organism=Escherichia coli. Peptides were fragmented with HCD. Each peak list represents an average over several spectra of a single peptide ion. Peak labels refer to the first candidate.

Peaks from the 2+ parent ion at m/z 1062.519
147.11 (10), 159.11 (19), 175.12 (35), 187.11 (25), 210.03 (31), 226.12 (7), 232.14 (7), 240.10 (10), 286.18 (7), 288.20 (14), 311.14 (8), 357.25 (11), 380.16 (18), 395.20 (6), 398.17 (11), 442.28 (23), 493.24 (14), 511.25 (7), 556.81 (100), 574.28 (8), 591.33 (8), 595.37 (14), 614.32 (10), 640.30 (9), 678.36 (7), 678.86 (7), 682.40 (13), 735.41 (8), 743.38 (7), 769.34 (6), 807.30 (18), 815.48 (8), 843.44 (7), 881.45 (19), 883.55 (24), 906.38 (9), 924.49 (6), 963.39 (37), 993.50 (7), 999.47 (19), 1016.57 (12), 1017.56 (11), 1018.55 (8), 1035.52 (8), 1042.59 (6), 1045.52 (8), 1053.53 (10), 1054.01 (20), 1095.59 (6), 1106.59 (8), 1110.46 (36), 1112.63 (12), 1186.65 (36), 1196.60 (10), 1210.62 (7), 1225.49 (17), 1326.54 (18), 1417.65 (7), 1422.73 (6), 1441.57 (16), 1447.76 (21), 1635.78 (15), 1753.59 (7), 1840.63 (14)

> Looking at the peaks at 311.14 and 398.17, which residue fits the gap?
With a residue mass of 87.03, serine (S) matches the gap of 87.03.

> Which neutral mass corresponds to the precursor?
Neutral mass: 2123.023 Da; formula: (m/z − 1.00728) × 2.

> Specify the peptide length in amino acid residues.
A total of 19 residues.

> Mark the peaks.
175.12 -> y1, 240.10 -> b2, 311.14 -> b3, 380.16 -> b4-H2O, 398.17 -> b4, 493.24 -> b5-H2O, 511.25 -> b5, 556.81 -> y10++, 595.37 -> y5-NH3, 614.32 -> y11++, 640.30 -> b6, 678.36 -> y12++, 678.86 -> y12++ iso1, 682.40 -> y6-NH3, 769.34 -> b7, 883.55 -> y8, 1053.53 -> parent-H2O++, 1054.01 -> parent-NH3++, 1095.59 -> y10-NH3, 1112.63 -> y10, 1210.62 -> y11-NH3

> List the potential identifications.
Q(pyro)QASLEEQN(deam)NDALSPAIRR, probability 99%

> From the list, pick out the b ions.
b2, b3, b4, b5, b6 and b7.